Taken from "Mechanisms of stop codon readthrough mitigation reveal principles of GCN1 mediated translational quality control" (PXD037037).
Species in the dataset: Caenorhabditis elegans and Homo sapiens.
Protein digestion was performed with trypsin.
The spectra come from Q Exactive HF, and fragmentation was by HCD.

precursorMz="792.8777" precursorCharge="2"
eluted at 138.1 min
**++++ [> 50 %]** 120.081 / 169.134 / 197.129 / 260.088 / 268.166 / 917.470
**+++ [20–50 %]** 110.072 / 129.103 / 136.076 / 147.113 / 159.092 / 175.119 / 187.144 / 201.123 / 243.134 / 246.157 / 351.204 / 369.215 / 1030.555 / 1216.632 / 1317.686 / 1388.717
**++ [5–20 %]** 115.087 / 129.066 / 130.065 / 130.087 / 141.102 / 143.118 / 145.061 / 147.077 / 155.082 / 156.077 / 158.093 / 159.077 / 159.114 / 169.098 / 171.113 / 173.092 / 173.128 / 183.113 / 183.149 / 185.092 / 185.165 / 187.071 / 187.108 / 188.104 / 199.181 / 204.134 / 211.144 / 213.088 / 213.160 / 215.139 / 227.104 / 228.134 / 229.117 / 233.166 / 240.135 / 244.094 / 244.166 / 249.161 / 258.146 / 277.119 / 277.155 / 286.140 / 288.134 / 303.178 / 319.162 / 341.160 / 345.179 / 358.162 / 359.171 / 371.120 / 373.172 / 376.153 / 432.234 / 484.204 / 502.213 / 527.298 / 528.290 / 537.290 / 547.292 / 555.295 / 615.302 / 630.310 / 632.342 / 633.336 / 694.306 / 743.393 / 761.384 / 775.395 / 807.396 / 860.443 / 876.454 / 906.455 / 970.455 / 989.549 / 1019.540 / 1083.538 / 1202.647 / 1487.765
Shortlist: {"SGDLELYIM[Oxidation]DIDGK": 0.99}
Matched intensity: 22%; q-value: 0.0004; Taxon: Caenorhabditis elegans; Measured neutral mass: 1583.741 Da; Order not fixed by the main ion series: S1-G2, M9-I11
Marked peaks:
260.088: b(3)
136.076: Y immonium
147.113: y(1)
129.103: y(1)-H2O
130.087: y(1)-NH3
204.134: y(2)
319.162: y(3)
373.172: b(4)
970.455: y(8)
807.396: y(7)
906.455: y(8)-CH4SO
145.061: b(2)
345.179: a(4)
1019.540: y(9)-CH4SO
502.213: b(5)
630.310: y(6)-CH4SO
694.306: y(6)
187.108: y(2)-NH3
743.393: y(7)-CH4SO
1083.538: y(9)
484.204: b(5)-H2O
615.302: b(6)